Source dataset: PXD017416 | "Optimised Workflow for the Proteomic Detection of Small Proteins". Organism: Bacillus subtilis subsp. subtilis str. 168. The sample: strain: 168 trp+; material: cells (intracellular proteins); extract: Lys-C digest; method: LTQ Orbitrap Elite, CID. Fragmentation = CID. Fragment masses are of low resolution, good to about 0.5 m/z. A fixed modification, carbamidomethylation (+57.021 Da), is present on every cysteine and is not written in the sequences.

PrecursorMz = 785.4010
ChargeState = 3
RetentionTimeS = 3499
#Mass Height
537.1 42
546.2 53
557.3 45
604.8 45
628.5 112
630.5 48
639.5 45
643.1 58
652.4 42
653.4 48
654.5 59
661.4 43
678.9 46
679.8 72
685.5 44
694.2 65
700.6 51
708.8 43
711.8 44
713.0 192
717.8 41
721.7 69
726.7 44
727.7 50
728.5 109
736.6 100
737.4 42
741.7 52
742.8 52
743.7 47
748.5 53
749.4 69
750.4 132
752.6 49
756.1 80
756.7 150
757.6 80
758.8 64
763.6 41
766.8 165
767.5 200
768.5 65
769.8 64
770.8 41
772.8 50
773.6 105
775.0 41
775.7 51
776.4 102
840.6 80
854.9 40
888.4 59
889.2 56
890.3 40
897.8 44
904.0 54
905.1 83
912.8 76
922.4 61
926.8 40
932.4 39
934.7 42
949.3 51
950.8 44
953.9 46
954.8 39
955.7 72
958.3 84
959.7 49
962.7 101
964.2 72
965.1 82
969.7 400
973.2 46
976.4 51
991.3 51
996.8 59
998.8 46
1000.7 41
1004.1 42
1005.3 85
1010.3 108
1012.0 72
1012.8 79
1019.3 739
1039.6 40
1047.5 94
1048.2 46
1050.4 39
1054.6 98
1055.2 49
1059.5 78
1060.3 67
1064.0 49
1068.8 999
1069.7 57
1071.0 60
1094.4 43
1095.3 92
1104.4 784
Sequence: LLANTVIEDYRYEVEEVVAQ with an M+1 precursor
Confidence: likely
Fragment matches:
750.4: y12^2
773.6: y7
840.6: b14^2
905.1: b15^2
962.7: y16-H2O^2
969.7: b16^2 or b9
1019.3: b17^2
1047.5: y9-H2O
1068.8: b18^2
1095.3: b19-H2O^2
1104.4: b19^2